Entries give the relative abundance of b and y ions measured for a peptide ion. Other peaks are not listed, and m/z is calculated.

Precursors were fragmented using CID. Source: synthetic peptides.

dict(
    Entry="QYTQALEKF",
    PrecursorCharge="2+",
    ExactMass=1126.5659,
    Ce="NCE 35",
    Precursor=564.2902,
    moz=[166.086,292.129,294.181,368.205,393.177,418.729,423.224,481.751,500.261,521.235,536.308,592.273,607.345,705.357,735.404,834.399,836.451,962.494,999.515],
    height=[22,21,97,1,9,22,100,33,7,5,79,7,71,20,32,76,63,12,3],
    ion=["y1","b2","y2","y6++","b3","y7++","y3","b8++","y8++","b4","y4","b5","y5","b6","y6","b7","y7","b8","y8"]
)

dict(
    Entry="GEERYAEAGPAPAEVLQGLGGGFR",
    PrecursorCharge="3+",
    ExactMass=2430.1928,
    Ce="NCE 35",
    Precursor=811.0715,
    moz=[322.187,379.209,436.230,452.754,482.212,493.252,502.288,530.738,566.257,566.809,606.336,614.783,635.278,650.854,663.357,706.315,714.823,734.899,763.410,764.357,791.416,798.928,820.899,835.358,863.450,884.929,898.968,904.500,906.395,913.439,963.417,969.981,980.500,998.492,1003.568,1027.003,1055.514,1129.048,1131.506,1132.611,1203.648,1299.596,1300.701,1428.639,1527.707,1640.792],
    height=[3,7,32,3,1,68,4,5,12,14,19,2,1,86,84,8,26,14,21,62,43,12,13,10,7,95,3,34,19,31,12,100,2,65,14,18,17,21,41,34,2,1,24,1,1,1],
    ion=["y2","y3","y4","y9++","b9++","y5","y10++","b10++","b11++","y11++","y6","b12++","b5","y13++","y7","b6","b14++","y15++","y16++","b15++","y8","y17++","b16++","b7","y18++","b17++","y19++","y9","b8","b18++","b9","b19++","y20++","b20++","y10","b21++","b22++","b23++","b11","y11","y12","b13","y13","b14","b15","b16"]
)

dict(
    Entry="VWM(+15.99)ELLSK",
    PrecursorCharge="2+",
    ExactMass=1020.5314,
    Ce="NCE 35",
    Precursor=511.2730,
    moz=[234.145,286.155,347.229,433.190,460.313,461.739,562.233,589.356,675.317,736.391,788.401,875.433,922.470],
    height=[9,28,8,3,5,47,3,19,6,100,11,3,11],
    ion=["y2","b2","y3","b3","y4","y7++","b4","y5","b5","y6","b6","b7","y7"]
)

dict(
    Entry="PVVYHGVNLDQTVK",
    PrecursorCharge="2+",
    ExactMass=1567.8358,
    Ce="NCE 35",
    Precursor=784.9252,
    moz=[246.181,296.197,347.229,376.708,409.224,433.730,458.759,459.260,475.287,490.272,547.785,555.799,590.314,596.319,611.814,637.330,653.341,662.338,686.865,703.398,711.872,736.399,752.409,817.441,866.452,916.510,973.531,979.536,1094.563,1110.590,1222.621,1273.654,1323.669,1372.722,1422.738],
    height=[2,14,5,1,3,2,12,23,18,2,3,18,11,46,9,28,55,30,38,15,17,13,33,28,9,17,100,15,45,91,9,36,8,6,11],
    ion=["y2","b3","y3","b7++","y7++","b8++","y8++","b4","y4","b9++","b10++","y10++","y5","b5","b11++","y11++","b6","b12++","y12++","y6","b13++","y13++","b7","y7","b8","y8","y9","b9","b10","y10","b11","y11","b12","y12","b13"]
)

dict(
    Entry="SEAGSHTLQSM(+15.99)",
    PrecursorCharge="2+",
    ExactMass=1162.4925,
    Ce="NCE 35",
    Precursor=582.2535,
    moz=[166.053,217.082,253.085,288.119,345.140,381.144,432.173,456.215,474.216,494.228,499.731,538.737,569.231,595.276,670.279,732.334,783.363,819.367,876.388,911.422,947.425,998.454],
    height=[5,14,58,5,3,16,1,4,29,5,5,1,7,5,6,4,37,4,14,100,22,29],
    ion=["y1","b2","y2","b3","b4","y3","b5","b9++","y9++","y4","b10++","y10++","b6","y5","b7","y6","b8","y7","y8","b9","y9","b10"]
)

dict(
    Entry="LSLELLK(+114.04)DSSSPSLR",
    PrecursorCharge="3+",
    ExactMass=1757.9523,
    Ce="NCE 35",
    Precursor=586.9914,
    moz=[175.119,201.123,236.648,280.164,288.203,314.207,323.680,367.196,375.235,424.709,443.250,456.282,472.288,513.795,545.778,556.334,557.311,559.320,600.827,602.320,644.343,646.352,658.862,669.418,692.870,723.383,733.384,736.386,779.925,792.928,823.441,848.411,911.556,1026.583,1090.549,1113.615,1200.647,1287.679],
    height=[2,11,8,5,1,12,2,3,5,16,19,11,100,26,100,31,32,66,11,74,15,43,61,54,4,55,18,2,85,2,49,23,10,7,1,2,2,2],
    ion=["y1","b2","y4++","y5++","y2","b3","y6++","y7++","y3","y8++","b4","b7++","y4","b8++","y9++","b5","b9++","y5","b10++","y10++","b11++","y6","y11++","b6","b12++","y12++","y7","b13++","y13++","b14++","y14++","y8","b7","b8","y9","b9","b10","b11"]
)

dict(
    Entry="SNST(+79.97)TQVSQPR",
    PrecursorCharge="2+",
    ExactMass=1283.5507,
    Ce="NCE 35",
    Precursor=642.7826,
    moz=[202.082,272.172,289.114,400.230,470.128,487.262,498.729,542.245,571.176,586.331,599.267,699.234,714.389,798.303,885.335,996.451,1013.394,1083.483],
    height=[1,100,1,22,1,48,1,16,8,17,4,2,7,18,6,18,43,3],
    ion=["b2","y2","b3","y3","b4","y4","y8++","y9++","b5","y5","y10++","b6","y6","b7","b8","y8","b9","y9"]
)

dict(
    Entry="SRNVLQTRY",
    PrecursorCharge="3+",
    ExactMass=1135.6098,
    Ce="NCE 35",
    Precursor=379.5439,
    moz=[182.081,229.130,284.148,285.672,338.182,340.690,349.701,358.183,400.225,439.230,457.252,478.275,567.289,570.336,680.373],
    height=[14,6,14,90,2,12,27,15,2,28,49,72,100,11,2],
    ion=["y1","b4++","y4++","b5++","y2","y5++","b6++","b3","b7++","y3","b4","b8++","y4","b5","y5"]
)

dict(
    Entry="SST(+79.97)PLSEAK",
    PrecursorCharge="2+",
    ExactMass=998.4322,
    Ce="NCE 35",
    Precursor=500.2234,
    moz=[147.113,175.071,218.150,322.684,347.193,356.085,413.191,434.225,453.138,456.707,547.309,566.222,644.361,782.297,825.375,853.334,912.407],
    height=[5,21,17,6,4,46,4,29,3,14,6,3,100,44,23,13,1],
    ion=["y1","b2","y2","y6++","y3","b3","y7++","y4","b4","y8++","y5","b5","y6","b7","y7","b8","y8"]
)